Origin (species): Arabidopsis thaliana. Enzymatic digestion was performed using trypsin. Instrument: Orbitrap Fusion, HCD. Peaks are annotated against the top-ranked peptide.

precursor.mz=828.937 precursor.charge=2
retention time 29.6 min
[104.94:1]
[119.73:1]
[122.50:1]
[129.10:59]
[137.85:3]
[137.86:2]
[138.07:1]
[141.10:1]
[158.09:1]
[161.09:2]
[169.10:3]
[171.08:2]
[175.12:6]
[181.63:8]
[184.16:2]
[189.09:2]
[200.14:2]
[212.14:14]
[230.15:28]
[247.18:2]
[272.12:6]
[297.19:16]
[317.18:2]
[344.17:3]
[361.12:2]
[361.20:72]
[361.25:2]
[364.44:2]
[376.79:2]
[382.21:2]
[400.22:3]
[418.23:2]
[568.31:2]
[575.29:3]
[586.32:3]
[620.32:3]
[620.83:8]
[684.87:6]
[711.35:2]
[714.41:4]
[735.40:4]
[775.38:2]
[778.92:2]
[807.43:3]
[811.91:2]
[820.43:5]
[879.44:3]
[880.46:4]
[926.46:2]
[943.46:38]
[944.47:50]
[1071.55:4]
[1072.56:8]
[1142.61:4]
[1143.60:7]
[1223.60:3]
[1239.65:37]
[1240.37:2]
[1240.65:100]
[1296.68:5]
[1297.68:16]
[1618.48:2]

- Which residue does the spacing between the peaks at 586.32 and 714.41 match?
  The interval measures 128.09 and matches lysine (K), residue mass 128.09.

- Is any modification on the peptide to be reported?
  No, nothing to report.

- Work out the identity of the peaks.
  175.12 y1
361.20 y2
575.29 y4
775.38 y6
943.46 y8
1071.55 y9
1142.61 y10
1239.65 y11
620.32 y11++
189.09 b2
418.23 b4
586.32 b6
714.41 b7
1296.68 b13
158.09 y1-NH3
344.17 y2-NH3
171.08 b2-H2O
272.12 b3-H2O
400.22 b4-H2O
568.31 b6-H2O
161.09 a2
820.43 prec-NH3++
297.19 KPA internal
317.18 STK internal

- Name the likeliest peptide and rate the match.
  - TSTKPAKPAAEVDWR | 99%